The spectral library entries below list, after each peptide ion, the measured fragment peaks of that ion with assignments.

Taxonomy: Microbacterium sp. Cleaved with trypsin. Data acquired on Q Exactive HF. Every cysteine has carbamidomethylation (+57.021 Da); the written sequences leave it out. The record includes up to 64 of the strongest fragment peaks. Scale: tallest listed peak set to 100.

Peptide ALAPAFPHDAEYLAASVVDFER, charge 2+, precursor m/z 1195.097
166.0591	3	?
169.0974	22	int. AP
175.1188	18	y1
185.1293	16	b2
186.1239	14	?
235.1177	15	int. PH
240.1348	13	int. APA
256.1677	4	b3
288.1702	4	?
316.1640	20	int. PAF
353.2194	6	b4
387.2021	6	int. APAF
424.2549	11	b5
451.2298	31	y3
458.2393	6	?
500.2895	11	?
566.2542	4	y4
571.3254	17	b6
665.3187	4	y5
666.3195	4	?
826.3751	5	?
851.4349	6	y7
922.4599	12	y8
993.5018	19	y9
1068.0060	6	?
1106.5922	5	y10
1269.6331	7	y11
1270.6393	7	y11 13C
1398.6681	4	y12
1399.6956	7	?
1469.7233	16	y13
1470.7291	18	y13 13C
1584.7516	11	y14
1585.7607	17	y14 13C
1721.8220	4	y15
1818.8844	40	y16
1819.8656	100	?
1820.8229	5	?
2038.0266	4	?
Conf.: confident, 99%

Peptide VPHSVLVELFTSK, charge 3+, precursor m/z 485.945
102.0552	57	E immonium
110.0717	28	H immonium
113.0706	5	?
115.0865	4	?
120.0808	100	F immonium
129.1022	54	y1-H2O
130.0862	25	y1-NH3
136.0760	7	?
138.1776	4	?
140.0371	5	?
147.1126	52	y1
159.0759	5	?
166.0615	7	?
183.1492	5	?
185.1646	15	int. VL-CO
197.1285	15	b2
201.1233	14	int. VE-CO
207.1240	15	int. PH-CO
211.1413	5	?
213.1593	5	int. VL
215.1375	9	int. EL-CO
216.1346	17	y2-H2O
218.1491	16	?
221.1292	7	?
225.0977	14	int. HS
229.1180	19	int. VE
233.1638	5	int. LF-CO
234.1447	77	y2
235.1185	43	int. PH
243.1331	15	int. EL
261.1605	7	int. LF
306.1555	7	int. HSV-H2O
317.1805	8	y3-H2O
322.1504	17	int. PHS
324.1656	14	int. HSV
334.1879	8	b3
335.1926	81	y3
393.2264	7	a4
403.2075	16	b4-H2O
421.2188	24	b4
437.2506	8	int. HSVL
464.2536	13	y4-H2O
482.2609	68	y4
492.2938	7	a5
502.2770	19	b5-H2O
506.3077	5	?
520.2869	28	b5
534.3019	48	int. PHSVL
595.3457	55	y5
605.3725	16	a6
615.3606	14	b6-H2O
633.3705	78	b6
706.3734	30	y6-H2O
724.3904	60	y6
732.4418	9	b7
762.4125	8	?
823.4506	9	y7
861.4783	7	b8
1122.6226	5	?
Conf.: confident, 99%

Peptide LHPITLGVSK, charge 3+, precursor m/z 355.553
74.0607	19	y1^2
84.0814	18	K-NH3 immonium
86.0969	100	L/I immonium
110.0717	13	H immonium
129.1025	36	y1-H2O
130.0867	4	y1-NH3
147.1121	17	y1
157.0971	3	int. GV
166.0613	5	?
171.1494	10	?
173.1286	3	?
175.1197	5	?
183.1494	5	int. PI-CO
187.1433	4	?
199.1082	3	?
211.1448	5	int. PI
216.1344	9	y2-H2O
234.1232	11	?
234.1452	30	y2
251.1502	43	b2
294.1804	9	int. PIT-H2O
312.1926	5	int. PIT
333.2122	3	y3
390.2354	30	y4
461.2872	4	b4
503.3156	4	y5
Conf.: confident, 99%

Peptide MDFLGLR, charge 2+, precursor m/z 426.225
61.0113	18	?
86.0971	68	L/I immonium
100.1746	15	?
104.0531	100	M immonium
120.0813	28	F immonium
175.1188	29	y1
213.1736	22	?
219.0812	17	a2
247.0745	28	b2
345.2223	20	y3
605.3790	29	y5
720.4002	19	y6
Conf.: confident, 99%